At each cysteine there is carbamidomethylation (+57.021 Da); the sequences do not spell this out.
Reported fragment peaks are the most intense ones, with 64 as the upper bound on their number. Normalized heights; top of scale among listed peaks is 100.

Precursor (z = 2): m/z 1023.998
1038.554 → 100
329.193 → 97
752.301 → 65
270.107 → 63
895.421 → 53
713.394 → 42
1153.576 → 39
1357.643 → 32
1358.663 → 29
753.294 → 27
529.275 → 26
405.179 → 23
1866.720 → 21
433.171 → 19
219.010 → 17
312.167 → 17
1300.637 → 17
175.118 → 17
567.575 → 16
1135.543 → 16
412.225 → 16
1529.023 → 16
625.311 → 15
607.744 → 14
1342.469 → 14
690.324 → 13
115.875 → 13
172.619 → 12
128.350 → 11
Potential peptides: {"GSLPGDYGFDPLDLAAEPGR": 0.90}
PTMs: none
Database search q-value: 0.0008
Measured neutral mass: 2045.981 Da
Peptide ends: one end was not made by the enzyme
Peak assignments: y1 = 175.12 | internal PGD = 270.11 | y3-NH3 = 312.17 | y3 = 329.19 | b5 = 412.23 | internal PGDY = 433.17 | y5 = 529.28 | y7 = 713.39 | y17^2 = 895.42 | y10 = 1038.55 | y11 = 1153.58 | y12 = 1300.64

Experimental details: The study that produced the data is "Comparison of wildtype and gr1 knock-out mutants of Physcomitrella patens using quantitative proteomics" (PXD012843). Material from Physcomitrium patens was analysed. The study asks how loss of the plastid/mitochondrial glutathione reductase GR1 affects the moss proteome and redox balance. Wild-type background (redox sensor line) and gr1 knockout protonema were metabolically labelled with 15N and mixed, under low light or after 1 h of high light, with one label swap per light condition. The sample: material: protonema; treatment: high light; time: 1 h; mixed genotypes: wild type background (plastid roGFP2 sensor line) and gr1 knockout. Digested with trypsin. Precursors were fragmented using HCD; instrument: Q Exactive.